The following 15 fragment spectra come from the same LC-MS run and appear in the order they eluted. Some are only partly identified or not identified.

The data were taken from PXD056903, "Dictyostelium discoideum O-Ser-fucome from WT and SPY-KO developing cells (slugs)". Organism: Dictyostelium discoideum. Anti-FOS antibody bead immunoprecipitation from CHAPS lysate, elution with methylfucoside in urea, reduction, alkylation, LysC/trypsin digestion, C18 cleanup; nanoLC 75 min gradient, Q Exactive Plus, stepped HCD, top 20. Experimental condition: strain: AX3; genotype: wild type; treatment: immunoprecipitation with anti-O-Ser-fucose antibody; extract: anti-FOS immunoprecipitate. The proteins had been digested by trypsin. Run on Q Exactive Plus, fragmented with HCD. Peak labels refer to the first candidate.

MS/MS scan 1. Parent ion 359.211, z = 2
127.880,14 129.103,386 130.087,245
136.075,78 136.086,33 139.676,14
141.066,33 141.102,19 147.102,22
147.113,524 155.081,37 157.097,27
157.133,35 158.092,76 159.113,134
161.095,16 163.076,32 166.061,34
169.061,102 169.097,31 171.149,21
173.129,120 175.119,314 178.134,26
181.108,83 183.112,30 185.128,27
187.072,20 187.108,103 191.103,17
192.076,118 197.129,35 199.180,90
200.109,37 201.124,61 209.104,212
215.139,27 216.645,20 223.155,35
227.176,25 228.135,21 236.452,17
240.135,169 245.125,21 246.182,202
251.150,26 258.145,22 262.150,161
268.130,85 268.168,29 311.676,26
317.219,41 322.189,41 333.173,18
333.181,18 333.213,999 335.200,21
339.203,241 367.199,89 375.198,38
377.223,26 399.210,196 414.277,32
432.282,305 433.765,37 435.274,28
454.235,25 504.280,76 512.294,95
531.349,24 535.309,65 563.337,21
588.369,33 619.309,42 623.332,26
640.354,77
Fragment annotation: y1-18 129.103 | y1-17 130.087 | y1 147.113 | GV internal 157.097 | VS-28 internal 159.113 | b2-18 169.061 | VS-18 internal 169.097 | b2 187.072 | VS internal 187.108 | y4^2 216.645 | y2 246.182 | a3 258.145 | b3-18 268.130 | y3 333.213 | b4-18 367.199 | y4 432.282 | y5 531.349 | y6 588.369
Hits:
- EGVVSVK	strong, 95%
Modified residues: none | Protein match: Eukaryotic translation initiation factor 5A (eif5a, P13651) | Position in protein: 149-155 | Observed mass: 716.407 Da | Residues whose order the peaks leave open: none
Probably co-isolated: AHILQIHSR (3+), giving y1 175.119 | b2 209.104 | y2 262.150 | b3 322.189 | y3 399.210 | b4 435.274 | y4 512.294 | y5 640.354

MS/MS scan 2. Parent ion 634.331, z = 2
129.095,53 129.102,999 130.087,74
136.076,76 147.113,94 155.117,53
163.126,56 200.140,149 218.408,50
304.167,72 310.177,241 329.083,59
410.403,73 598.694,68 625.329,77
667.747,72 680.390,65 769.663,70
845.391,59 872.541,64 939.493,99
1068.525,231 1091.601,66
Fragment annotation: y1-18 129.102 | y1-17 130.087 | immonium Y 136.076 | y1 147.113 | b2 200.140 | y2 310.177 | parent-18^2 625.329 | b8 845.391 | y8 939.493 | y9 1068.525
Hits:
- AKEDTTQALYK	strong, 95%
Modified residues: none | Protein match: Calmodulin-like protein (calB, O00897) | Position in protein: 2-12 | Observed mass: 1266.647 Da | Residues whose order the peaks leave open: A1-K2, D4-A8

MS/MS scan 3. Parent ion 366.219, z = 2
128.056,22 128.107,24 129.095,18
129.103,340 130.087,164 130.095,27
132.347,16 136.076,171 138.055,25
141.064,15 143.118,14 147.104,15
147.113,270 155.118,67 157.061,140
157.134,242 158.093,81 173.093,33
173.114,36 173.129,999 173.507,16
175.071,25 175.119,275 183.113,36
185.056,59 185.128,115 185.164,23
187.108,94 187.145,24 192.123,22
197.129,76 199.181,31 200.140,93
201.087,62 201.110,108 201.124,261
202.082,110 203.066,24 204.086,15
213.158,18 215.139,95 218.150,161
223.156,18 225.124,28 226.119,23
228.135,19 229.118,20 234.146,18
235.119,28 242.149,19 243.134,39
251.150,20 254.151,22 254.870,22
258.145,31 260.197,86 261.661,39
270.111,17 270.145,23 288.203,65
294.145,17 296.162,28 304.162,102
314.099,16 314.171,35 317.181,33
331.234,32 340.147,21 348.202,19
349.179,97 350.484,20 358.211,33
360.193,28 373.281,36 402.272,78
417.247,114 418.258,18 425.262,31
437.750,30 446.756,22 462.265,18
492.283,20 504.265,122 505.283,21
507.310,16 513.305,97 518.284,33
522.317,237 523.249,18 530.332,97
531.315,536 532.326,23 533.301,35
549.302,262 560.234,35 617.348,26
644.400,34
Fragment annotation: y1-18 129.103 | y1-17 130.087 | y1 147.113 | a2 173.129 | b2-18 183.113 | y2-18 200.140 | b2 201.124 | y2 218.150 | LEA-18 internal 296.162 | LEA internal 314.171 | y3 331.234 | y4 402.272 | y5-18 513.305 | y5 531.315 | y6 644.400
Hits:
- SLEAIAK	strong, 90%
Modified residues: none | Protein match: peptidylprolyl isomerase (ppiD, Q54QS2) | Position in protein: 226-232 | Observed mass: 730.423 Da | Residues whose order the peaks leave open: none

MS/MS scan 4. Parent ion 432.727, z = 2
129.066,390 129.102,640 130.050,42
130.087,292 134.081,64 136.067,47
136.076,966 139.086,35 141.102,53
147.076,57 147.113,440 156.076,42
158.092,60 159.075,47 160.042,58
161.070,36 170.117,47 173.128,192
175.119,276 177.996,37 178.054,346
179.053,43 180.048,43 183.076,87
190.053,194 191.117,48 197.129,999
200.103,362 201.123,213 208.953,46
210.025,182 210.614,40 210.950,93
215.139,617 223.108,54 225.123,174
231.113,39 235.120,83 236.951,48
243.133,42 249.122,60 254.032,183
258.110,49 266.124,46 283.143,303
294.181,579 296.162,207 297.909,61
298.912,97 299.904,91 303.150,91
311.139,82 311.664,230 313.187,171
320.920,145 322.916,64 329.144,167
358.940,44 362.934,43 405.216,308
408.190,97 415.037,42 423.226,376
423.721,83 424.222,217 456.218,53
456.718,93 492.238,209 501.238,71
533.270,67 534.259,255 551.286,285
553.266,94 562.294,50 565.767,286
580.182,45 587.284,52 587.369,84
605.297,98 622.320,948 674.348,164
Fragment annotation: y1-18 129.102 | y1-17 130.087 | y1 147.113 | a2 215.139 | b2-18 225.123 | b2 243.133 | y2 294.181 | b3-18 296.162 | y5-17^2 303.150 | y5^2 311.664 | IAQ internal 313.187 | AQE internal 329.144 | y3-18 405.216 | y3 423.226 | parent-18^2 423.721 | b4-18 424.222 | y4-18 533.270 | y4-17 534.259 | y4 551.286 | b5-18 553.266 | y5-17 605.297 | y5 622.320
Hits:
- EIAQEFK	strong, 85%
- something else	very weak, 15%
Modified residues: none | Observed mass: 863.439 Da | Residues whose order the peaks leave open: E1-I2

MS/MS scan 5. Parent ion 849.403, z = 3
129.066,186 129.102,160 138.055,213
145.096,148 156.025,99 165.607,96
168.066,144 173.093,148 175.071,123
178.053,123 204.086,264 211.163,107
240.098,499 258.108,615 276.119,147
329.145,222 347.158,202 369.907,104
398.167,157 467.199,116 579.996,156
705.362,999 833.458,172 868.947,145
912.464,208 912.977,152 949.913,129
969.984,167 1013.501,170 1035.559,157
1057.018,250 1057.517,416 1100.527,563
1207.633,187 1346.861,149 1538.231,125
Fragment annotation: TA-28 internal 145.096 | TA internal 173.093 | b2 175.071 | b3-18 258.108 | b3 276.119 | b4-18 329.145 | b4 347.158 | y6 705.362 | y7 833.458 | y16^2 868.947 | y17^2 912.464 | y18^2 969.984 | y19^2 1013.501 | y9 1035.559 | y20^2 1057.018 | y20^2 13C 1057.517 | y21^2 1100.527 | y11 1207.633
Hits:
- SSTASSSDSSLNNTATTTKPTQFGR	very strong, 99%
Modified residues: none | Protein match: Pleckstrin domain-containing protein (gxcS, Q54VX2) | Position in protein: 79-103 | Observed mass: 2545.187 Da | Residues whose order the peaks leave open: S10-T14, A15-T16, P20-R25

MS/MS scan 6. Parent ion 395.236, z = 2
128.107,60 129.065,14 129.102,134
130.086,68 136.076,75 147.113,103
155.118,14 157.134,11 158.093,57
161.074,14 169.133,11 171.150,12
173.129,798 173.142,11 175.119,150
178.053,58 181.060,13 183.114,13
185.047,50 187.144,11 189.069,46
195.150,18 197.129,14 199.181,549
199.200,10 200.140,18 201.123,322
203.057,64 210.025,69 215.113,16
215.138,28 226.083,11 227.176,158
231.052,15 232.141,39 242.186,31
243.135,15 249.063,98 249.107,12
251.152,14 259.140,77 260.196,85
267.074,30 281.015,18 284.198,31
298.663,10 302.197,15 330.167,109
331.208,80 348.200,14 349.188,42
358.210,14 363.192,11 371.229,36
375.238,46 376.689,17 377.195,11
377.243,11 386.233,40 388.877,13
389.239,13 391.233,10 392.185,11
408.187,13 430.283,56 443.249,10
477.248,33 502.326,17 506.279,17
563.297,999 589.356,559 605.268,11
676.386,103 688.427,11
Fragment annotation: y1-17 158.093 | y1 175.119 | a2 199.181 | b2 227.176 | y2-17 259.140 | b3 284.198 | y3-17 358.210 | y3 375.238 | parent-18^2 386.233 | y4 506.279 | y5 563.297 | y6 676.386
Hits:
- LIGMVTR	moderate, 70%
- something else	very weak, 30%
Observed mass: 788.457 Da

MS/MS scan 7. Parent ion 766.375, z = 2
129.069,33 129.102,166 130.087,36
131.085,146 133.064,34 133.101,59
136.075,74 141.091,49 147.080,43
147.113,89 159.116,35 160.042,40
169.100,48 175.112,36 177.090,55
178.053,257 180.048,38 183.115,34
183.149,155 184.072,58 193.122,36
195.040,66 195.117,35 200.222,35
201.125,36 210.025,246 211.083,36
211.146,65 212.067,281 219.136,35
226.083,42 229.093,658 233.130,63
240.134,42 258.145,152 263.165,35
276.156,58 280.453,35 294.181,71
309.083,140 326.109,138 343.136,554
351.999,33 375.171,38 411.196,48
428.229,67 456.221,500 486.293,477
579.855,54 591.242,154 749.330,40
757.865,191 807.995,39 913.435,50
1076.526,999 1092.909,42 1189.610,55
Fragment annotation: y1-18 129.102 | y1-17 130.087 | immonium Y 136.075 | y1 147.113 | LP-28 internal 183.149 | b2-18 211.083 | LP internal 211.146 | b2-17 212.067 | b2 229.093 | y2-18 258.145 | y2 276.156 | b3-17 326.109 | b3 343.136 | a4 428.229 | b4 456.221 | y4 486.293 | PYNTD internal 591.242 | parent-17^2 757.865 | y9 1076.526 | y10 1189.610
Hits:
- NNNLPYNTDPIEK	strong, 90%
Modified residues: none | Protein match: Bacterial transferase hexapeptide repeat-containing protein (DDB_G0278597, Q54YS4) | Position in protein: 31-43 | Observed mass: 1530.735 Da | Residues whose order the peaks leave open: P5-D9, P10-I11

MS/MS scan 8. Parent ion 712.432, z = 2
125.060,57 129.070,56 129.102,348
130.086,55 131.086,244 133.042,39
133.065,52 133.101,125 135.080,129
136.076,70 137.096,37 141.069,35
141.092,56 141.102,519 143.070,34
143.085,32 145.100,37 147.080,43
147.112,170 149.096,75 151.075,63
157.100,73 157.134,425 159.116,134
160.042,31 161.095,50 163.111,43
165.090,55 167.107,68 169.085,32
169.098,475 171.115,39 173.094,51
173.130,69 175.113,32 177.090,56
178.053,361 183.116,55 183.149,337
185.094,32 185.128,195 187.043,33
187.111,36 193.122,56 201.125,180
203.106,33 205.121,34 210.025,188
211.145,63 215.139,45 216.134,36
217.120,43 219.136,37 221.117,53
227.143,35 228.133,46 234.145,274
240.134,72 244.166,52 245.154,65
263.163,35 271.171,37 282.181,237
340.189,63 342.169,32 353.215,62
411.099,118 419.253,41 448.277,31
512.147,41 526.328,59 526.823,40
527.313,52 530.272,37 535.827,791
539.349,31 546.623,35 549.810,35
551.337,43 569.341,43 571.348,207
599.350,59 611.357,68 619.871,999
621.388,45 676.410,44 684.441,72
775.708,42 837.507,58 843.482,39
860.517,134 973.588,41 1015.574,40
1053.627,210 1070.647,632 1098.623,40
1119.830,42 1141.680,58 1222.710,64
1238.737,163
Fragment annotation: no ion series assigned
Hits: unidentified
Observed mass: 1422.849 Da

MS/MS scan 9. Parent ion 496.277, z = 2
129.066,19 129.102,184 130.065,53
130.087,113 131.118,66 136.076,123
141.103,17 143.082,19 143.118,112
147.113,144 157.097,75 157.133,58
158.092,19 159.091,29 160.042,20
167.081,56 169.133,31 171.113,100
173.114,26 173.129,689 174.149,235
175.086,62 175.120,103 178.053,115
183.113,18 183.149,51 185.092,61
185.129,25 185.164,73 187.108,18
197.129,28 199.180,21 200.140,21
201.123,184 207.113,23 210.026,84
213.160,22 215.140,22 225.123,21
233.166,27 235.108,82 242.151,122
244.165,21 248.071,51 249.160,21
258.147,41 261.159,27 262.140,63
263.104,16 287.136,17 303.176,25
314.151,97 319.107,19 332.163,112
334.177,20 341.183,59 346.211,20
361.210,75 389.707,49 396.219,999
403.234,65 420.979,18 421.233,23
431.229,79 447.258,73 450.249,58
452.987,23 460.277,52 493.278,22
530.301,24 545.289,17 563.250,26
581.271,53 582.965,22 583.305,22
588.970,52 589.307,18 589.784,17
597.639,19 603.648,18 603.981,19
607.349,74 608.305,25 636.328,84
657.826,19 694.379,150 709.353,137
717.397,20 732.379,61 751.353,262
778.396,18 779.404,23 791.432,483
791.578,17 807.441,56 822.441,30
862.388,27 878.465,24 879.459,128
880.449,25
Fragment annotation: y1-18 129.102 | y1-17 130.087 | y1 147.113 | PS-28 internal 157.097 | PS-18 internal 167.081 | a2 173.129 | b2-18 183.113 | PS internal 185.092 | b2 201.123 | SF-28 internal 207.113 | SF internal 235.108 | y2 262.140 | PSF-18 internal 314.151 | PSF internal 332.163 | SFV internal 334.177 | y3 361.210 | y7^2 396.219 | PSFV internal 431.229 | y4 460.277 | PSFVV internal 530.301 | y5 607.349 | y6 694.379 | y7 791.432
Hits:
- SLPSFVVDK	very strong, 98%
Modified residues: none | Protein match: Uncharacterized protein (DDB_G0275049, Q869Y3) | Position in protein: 279-287 | Observed mass: 990.539 Da | Residues whose order the peaks leave open: S1-L2
Probably co-isolated: LGITDFAQK (2+), giving b2 171.113 | y3 346.211 | y4 493.278 | y5 608.305 | y6 709.353 | y7 822.441 | y8 879.459

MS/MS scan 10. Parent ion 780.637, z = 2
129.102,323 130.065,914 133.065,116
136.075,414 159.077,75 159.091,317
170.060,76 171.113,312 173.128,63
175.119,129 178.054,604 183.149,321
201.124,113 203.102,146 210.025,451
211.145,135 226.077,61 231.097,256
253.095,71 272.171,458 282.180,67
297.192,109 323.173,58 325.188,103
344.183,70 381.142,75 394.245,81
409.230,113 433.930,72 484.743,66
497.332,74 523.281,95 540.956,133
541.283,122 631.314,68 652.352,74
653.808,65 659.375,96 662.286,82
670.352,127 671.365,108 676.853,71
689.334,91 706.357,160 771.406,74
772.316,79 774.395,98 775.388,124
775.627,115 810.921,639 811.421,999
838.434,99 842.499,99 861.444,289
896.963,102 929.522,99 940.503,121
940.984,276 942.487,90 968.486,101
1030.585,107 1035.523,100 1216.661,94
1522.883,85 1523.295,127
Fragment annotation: no ion series assigned
Hits: unknown
Observed mass: 1559.259 Da

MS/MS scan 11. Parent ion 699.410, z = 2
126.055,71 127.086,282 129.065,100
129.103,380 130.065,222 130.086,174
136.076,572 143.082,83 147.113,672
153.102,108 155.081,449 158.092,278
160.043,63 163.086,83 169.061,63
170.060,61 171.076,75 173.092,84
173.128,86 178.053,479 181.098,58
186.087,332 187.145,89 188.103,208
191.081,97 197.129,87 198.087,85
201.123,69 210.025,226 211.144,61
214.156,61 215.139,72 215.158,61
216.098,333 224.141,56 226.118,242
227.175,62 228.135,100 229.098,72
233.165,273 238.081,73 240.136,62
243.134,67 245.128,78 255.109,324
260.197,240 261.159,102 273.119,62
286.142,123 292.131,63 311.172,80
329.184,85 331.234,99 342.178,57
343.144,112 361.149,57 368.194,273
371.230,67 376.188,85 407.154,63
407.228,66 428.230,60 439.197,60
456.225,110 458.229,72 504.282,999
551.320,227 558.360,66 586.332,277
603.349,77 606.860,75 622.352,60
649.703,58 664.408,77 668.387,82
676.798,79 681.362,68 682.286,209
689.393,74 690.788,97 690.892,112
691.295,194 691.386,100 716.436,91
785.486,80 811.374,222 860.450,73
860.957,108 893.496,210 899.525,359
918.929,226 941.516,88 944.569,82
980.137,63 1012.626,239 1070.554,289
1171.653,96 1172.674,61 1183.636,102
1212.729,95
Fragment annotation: y1-18 129.103 | y1-17 130.086 | y1 147.113 | a2 158.092 | b2-17 169.061 | b2 186.087 | b3-18 255.109 | y2 260.197 | b3 273.119 | y3 331.234 | INN internal 342.178 | b4-18 368.194 | y5 558.360 | parent-17^2 690.892 | y7 785.486 | y8 899.525 | y11 1212.729
Hits:
- NASLINNINLAIK	very strong, 99%
Modified residues: none | Protein match: ATPase subunit 8 (atp8, A9CLV7) | Position in protein: 85-97 | Observed mass: 1396.805 Da | Residues whose order the peaks leave open: N1-A2, N7-I8, N9-L10
Probably co-isolated: NTLENYIYQIK (2+), giving b2 216.098 | b3 329.184 | y4 551.320 | y8 1070.554 | y9 1183.636

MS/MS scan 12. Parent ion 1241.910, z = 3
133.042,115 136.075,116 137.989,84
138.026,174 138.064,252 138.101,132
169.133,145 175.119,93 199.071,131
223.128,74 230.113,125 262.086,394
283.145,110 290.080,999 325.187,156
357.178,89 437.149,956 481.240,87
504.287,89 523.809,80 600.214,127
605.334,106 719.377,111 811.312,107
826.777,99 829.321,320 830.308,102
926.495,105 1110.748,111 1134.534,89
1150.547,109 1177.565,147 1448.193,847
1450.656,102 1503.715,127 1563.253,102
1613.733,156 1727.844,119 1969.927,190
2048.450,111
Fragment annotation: a1 133.042 | immonium Y 136.075 | y1 175.119 | TQ internal 230.113 | a2 262.086 | b2 290.080 | QPV internal 325.187 | GADI internal 357.178 | b3 437.149 | y5 504.287 | b4 600.214 | y6 605.334 | y7 719.377 | b6-18 811.312 | b6 829.321 | y11 1177.565 | y28^2 1448.193 | y14 1450.656 | y29-17^2 1503.715 | y15 1613.733 | y19 1969.927
Hits:
- C(cam)EFYTQPVQSSVTQVGADIYTGDNC(cam)ALNTGSGKR	strong, 90%
Modified residues: carbamidomethylation on C1 and carbamidomethylation on C25 | Observed mass: 3722.708 Da | Residues whose order the peaks leave open: C1-E2, T5-Q6, P7-V15, G16-I19, T21-D23, N24-L27, G30-K33

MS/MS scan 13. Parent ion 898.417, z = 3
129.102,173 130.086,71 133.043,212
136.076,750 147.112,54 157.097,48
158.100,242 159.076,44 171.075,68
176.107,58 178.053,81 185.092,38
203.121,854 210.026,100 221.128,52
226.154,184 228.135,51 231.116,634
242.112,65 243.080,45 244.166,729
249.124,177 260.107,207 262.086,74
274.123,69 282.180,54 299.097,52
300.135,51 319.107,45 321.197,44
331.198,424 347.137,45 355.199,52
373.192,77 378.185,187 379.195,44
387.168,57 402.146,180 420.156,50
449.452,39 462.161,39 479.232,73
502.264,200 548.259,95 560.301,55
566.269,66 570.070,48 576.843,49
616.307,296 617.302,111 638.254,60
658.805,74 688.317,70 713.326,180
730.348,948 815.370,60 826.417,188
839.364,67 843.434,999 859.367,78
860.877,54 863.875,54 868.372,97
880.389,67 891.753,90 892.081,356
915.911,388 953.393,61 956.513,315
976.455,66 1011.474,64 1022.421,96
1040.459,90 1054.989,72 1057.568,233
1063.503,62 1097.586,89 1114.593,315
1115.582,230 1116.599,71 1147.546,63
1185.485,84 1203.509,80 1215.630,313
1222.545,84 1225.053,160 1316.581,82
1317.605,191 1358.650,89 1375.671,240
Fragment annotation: no ion series assigned
Hits: unidentified
Observed mass: 2692.229 Da

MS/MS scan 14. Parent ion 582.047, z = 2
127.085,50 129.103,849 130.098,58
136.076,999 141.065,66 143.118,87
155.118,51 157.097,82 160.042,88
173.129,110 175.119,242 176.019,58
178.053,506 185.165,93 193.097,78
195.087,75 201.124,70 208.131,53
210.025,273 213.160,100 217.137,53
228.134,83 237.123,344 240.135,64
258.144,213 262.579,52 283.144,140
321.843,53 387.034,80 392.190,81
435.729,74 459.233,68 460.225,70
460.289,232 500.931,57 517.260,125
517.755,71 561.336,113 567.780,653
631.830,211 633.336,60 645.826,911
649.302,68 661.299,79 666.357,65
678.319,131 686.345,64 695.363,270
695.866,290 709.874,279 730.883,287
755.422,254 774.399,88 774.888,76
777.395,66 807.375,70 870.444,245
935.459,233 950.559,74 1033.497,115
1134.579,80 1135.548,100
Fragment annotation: no ion series assigned
Hits: no peptide assigned
Observed mass: 1162.079 Da

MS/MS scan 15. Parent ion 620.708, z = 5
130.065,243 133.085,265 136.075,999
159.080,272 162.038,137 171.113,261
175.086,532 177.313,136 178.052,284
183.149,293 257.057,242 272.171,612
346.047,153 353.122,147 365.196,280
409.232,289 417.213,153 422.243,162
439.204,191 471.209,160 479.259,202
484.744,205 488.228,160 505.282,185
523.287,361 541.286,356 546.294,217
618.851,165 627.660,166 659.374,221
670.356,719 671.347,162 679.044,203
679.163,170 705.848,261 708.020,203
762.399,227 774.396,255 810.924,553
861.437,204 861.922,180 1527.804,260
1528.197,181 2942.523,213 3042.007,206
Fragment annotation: no ion series assigned
Hits: unassigned
Observed mass: 3098.504 Da